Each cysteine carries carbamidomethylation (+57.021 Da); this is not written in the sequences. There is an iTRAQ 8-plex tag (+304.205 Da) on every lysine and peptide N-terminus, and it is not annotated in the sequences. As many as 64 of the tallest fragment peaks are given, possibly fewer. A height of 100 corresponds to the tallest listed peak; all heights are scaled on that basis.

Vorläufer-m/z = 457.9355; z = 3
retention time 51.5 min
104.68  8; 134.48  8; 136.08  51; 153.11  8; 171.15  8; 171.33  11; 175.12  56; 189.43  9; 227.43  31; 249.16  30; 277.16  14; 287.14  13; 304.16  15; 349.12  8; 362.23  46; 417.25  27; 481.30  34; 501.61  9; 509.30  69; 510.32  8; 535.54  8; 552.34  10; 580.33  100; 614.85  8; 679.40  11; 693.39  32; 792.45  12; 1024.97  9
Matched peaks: 175.12 y1 +R, 304.16 y2 +E, 417.25 y3 +L, 693.39 y5 +LY, 792.45 y6 +V, 362.23 b1 +G, 509.30 b2 +F, 580.33 b3 +A, 679.40 b4 +V, 287.14 y2-NH3, 481.30 a2, 552.34 a3, 136.08 imm. Y
Peptide: GFAVLYLER
Certainty: 99%
PTMs: only the fixed ones | Elemental formula: C58[13C]7H102N15[15N]O16 | Bond coverage: 7 of 8 | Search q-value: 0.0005 | Precursor neutral mass: 1370.785 Da

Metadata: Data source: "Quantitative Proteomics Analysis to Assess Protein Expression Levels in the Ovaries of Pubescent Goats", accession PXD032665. Source species: Capra hircus. Sample details: strain: Anhui white goat; material: ovary; itraq mix: prepubertal and pubertal ovaries. enzyme=trypsin. The spectra were recorded on Q Exactive HF.